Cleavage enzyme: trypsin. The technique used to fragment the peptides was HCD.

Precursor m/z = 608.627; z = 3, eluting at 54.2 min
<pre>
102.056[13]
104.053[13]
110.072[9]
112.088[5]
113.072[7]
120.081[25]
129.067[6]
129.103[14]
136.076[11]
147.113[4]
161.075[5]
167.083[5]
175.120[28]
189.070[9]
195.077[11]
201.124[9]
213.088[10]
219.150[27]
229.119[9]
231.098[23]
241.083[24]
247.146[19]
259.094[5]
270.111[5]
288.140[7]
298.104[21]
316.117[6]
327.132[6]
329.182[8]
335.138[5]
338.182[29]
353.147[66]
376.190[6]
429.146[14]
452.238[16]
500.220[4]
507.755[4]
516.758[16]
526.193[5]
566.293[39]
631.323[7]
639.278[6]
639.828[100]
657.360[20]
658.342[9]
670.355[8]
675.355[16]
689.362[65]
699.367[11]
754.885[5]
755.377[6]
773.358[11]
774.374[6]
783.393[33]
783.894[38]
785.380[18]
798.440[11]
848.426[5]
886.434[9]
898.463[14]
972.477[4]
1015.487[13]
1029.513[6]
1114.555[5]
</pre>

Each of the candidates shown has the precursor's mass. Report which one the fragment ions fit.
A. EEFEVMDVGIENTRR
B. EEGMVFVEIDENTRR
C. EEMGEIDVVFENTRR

Choose B, EEGMVFVEIDENTRR.

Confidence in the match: very strong
Assigned peaks: 102.06: a1 | 104.05: M immonium | 112.09: R-NH3 immonium | 120.08: F immonium | 161.08: int(GM-CO) | 175.12: y1 | 189.07: int(GM) | 201.12: int(VE-CO) | 219.15: int(VF-CO) | 229.12: int(VE) | 231.10: a2 | 241.08: b2-H2O | 247.15: int(VF) | 259.09: b2 | 288.14: int(GMV) | 298.10: b3-H2O | 316.12: b3 | 338.18: y5++ | 376.19: int(FVE) | 429.15: b4-H2O | 452.24: y7++ | 507.76: y8-H2O++ | 516.76: y8++ | 566.29: y9++ | 639.83: y10++ | 675.36: y5 | 689.36: y11++ | 754.89: y12++ | 773.36: y6-NH3 | 783.39: y13++ | 783.89: y13++ iso1 | 886.43: y7-NH3 | 1015.49: y8-NH3 | 1114.56: y9-NH3